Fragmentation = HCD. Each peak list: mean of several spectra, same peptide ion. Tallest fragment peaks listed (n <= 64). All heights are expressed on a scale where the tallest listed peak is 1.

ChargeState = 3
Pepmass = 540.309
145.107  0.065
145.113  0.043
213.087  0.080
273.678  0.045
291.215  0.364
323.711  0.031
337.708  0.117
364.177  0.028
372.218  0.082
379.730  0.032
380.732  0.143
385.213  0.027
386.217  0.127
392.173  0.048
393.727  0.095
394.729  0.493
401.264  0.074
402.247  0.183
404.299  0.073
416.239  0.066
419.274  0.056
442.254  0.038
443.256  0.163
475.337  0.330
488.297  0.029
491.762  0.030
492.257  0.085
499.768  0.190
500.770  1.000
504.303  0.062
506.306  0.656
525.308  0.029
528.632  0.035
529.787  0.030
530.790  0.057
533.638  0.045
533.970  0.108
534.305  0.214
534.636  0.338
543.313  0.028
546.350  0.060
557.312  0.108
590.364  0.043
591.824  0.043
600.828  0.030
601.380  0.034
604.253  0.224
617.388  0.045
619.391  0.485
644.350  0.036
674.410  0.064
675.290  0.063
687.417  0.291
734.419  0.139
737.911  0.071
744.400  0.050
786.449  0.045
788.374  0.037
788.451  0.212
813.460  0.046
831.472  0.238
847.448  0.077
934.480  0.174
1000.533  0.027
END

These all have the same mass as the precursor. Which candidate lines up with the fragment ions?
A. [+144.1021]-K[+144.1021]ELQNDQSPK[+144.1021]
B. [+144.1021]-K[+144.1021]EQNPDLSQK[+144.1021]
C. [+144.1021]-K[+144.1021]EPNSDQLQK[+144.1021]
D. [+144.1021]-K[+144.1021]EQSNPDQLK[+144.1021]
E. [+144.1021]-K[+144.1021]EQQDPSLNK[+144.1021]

Answer: B
Tally of matched b and y ions: 3 for A, 18 for B, 5 for C, 6 for D and 5 for E.

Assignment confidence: firm
Peaks accounted for: 291.215 -> y1, 419.274 -> y2, 506.306 -> y3, 619.391 -> y4, 734.419 -> y5, 831.472 -> y6, 416.239 -> y6^2, 546.350 -> b2, 273.678 -> b2^2, 674.410 -> b3, 337.708 -> b3^2, 788.451 -> b4, 394.729 -> b4^2, 443.256 -> b5^2, 1000.533 -> b6, 500.770 -> b6^2, 557.312 -> b7^2, 600.828 -> b8^2, 401.264 -> y2-18, 402.247 -> y2-17, 488.297 -> y3-18, 601.380 -> y4-18, 813.460 -> y6-18, 386.217 -> b4-17^2, 491.762 -> b6-18^2, 492.257 -> b6-17^2, 591.824 -> b8-18^2, 534.305 -> parent-18^3, 534.636 -> parent-17^3, 213.087 -> int(PD), 145.107 -> tag ion